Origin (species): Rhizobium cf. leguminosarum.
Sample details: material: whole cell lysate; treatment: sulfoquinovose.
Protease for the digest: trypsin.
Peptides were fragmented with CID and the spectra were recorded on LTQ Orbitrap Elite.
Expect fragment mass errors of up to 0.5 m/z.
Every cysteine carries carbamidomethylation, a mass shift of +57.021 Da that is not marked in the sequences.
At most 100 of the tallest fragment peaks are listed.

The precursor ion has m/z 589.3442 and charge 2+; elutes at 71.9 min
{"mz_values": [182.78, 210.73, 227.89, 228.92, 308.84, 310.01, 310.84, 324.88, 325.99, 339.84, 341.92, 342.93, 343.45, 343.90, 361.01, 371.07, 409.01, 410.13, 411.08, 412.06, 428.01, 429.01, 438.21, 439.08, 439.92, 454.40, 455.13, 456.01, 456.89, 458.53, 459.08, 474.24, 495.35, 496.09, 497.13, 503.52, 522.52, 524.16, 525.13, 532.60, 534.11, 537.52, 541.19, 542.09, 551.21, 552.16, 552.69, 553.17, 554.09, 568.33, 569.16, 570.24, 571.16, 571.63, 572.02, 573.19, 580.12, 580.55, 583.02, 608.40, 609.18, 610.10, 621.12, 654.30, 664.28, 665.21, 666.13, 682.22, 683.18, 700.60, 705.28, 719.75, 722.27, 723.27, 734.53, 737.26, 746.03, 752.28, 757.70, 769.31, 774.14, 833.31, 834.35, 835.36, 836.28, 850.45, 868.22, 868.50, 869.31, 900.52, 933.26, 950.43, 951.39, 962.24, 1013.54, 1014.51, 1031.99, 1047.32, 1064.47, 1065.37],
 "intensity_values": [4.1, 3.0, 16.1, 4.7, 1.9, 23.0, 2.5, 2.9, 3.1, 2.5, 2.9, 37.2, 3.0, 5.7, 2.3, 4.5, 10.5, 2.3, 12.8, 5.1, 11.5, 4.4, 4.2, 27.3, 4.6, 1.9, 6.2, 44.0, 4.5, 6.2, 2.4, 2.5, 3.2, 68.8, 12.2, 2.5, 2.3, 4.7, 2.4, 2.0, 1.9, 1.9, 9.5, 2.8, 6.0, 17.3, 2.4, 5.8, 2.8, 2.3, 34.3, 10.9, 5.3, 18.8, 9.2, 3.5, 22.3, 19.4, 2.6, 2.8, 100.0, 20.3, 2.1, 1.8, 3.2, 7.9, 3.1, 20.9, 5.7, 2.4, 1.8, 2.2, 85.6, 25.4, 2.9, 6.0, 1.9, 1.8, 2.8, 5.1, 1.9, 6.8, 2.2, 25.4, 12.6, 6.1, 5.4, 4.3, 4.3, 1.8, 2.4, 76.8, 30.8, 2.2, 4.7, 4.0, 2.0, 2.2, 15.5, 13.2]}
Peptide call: INDLILSVYK 0.99
Modifications: none
Theoretical neutral mass: 1176.6754 Da
Mass error: -1.3 ppm
Cleavages seen: 8 of 9
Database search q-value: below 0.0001
Assigned peaks: 310.01 [y2], 409.01 [y3], 496.09 [y4], 609.18 [y5], 722.27 [y6], 835.36 [y7], 950.43 [y8], 1064.47 [y9], 227.89 [b2], 342.93 [b3], 456.01 [b4], 569.16 [b5], 682.22 [b6], 769.31 [b7], 325.99 [b3-NH3], 439.08 [b4-NH3], 551.21 [b5-H2O], 552.16 [b5-NH3], 664.28 [b6-H2O], 665.21 [b6-NH3], 752.28 [b7-NH3], 428.01 [a4], 541.19 [a5], 580.12 [parent-H2O²⁺], 410.13 [y3 isotope], 439.92 [b4-NH3 isotope], 456.89 [b4 isotope], 497.13 [y4 isotope], 570.24 [b5 isotope], 610.10 [y5 isotope], 666.13 [b6-NH3 isotope], 683.18 [b6 isotope], 723.27 [y6 isotope], 836.28 [y7 isotope], 951.39 [y8 isotope], 1065.37 [y9 isotope]